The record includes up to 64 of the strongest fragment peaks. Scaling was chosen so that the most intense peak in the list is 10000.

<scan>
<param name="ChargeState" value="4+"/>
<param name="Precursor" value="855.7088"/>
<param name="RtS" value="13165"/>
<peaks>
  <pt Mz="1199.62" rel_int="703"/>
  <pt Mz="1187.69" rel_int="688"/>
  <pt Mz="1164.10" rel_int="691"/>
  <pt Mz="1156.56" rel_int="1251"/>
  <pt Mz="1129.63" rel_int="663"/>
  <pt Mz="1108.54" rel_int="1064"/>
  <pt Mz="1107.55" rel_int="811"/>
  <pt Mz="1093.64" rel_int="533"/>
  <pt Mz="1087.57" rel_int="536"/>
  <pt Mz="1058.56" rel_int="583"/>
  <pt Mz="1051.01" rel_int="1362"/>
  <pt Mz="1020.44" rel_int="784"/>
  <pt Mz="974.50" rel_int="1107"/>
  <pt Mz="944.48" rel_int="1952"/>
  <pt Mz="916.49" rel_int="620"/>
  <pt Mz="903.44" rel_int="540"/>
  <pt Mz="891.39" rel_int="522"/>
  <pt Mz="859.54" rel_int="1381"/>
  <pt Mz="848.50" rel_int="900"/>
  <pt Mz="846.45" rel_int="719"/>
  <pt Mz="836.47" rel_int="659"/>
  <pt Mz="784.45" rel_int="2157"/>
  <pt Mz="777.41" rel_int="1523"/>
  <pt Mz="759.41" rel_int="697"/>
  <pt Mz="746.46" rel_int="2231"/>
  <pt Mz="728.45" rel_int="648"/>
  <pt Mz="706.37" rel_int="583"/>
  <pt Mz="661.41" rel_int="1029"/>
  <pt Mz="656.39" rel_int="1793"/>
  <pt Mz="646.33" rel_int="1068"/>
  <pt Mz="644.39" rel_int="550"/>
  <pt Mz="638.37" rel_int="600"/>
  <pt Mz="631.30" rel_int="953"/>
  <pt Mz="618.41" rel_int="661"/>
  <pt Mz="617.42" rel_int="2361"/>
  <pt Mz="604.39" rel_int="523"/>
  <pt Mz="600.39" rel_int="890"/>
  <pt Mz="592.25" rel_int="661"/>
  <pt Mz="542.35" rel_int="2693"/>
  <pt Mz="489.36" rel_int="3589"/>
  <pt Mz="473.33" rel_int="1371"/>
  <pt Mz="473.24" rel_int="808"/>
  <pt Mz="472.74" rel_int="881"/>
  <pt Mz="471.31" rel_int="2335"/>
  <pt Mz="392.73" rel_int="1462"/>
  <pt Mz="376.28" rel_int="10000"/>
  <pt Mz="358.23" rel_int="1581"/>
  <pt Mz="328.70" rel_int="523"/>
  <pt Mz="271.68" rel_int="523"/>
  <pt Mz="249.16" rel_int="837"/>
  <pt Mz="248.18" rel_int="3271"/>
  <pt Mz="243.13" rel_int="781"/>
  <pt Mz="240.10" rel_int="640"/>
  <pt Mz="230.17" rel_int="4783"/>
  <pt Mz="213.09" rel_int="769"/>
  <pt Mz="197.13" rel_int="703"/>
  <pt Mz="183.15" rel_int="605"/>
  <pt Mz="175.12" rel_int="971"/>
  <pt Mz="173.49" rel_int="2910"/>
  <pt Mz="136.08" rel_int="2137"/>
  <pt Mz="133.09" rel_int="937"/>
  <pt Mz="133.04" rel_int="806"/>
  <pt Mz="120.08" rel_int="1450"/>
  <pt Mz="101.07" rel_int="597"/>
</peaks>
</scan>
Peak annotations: 376.28 = y1; 489.36 = y2; 617.42 = y3; 746.46 = y4; 859.54 = y5; 1093.64 = y7; 358.23 = b1; 471.31 = b2; 542.35 = b3; 656.39 = b4; 784.45 = b5; 944.48 = b6; 1156.56 = b8; 1051.01 = b14(2+); 1107.55 = b15(2+); 1164.10 = b16(2+); 1199.62 = b17(2+); 600.39 = y3-NH3; 728.45 = y4-H2O; 916.49 = a6; 213.09 = PD internal; 243.13 = LE internal; 101.07 = imm(Q); 133.04 = imm(C(cam)); 136.08 = imm(Y); 230.17 = whole tag
Suggested sequence: [TMT6plex]-QIANQC[Carbamidomethyl]PDPSC[Carbamidomethyl]K[TMT6plex]QDLLAYLEQIK[TMT6plex]
Estimated confidence: firm, 99%
Monoisotopic mass: 3418.8197 Da
Mass error: -4.0 ppm
Intensity explained: 58%
Bond coverage: 16 of 22
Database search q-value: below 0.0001
Order taken from the database: P7-D8, P9-D14

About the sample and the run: Organism: Sus scrofa domesticus. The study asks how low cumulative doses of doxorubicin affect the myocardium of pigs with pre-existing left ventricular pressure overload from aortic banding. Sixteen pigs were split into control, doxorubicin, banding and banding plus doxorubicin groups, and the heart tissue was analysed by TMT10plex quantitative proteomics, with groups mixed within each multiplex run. Sample details: strain: Large White; material: myocardial tissue. Cleaved with trypsin. Note that the data were acquired on Orbitrap Fusion with HCD fragmentation.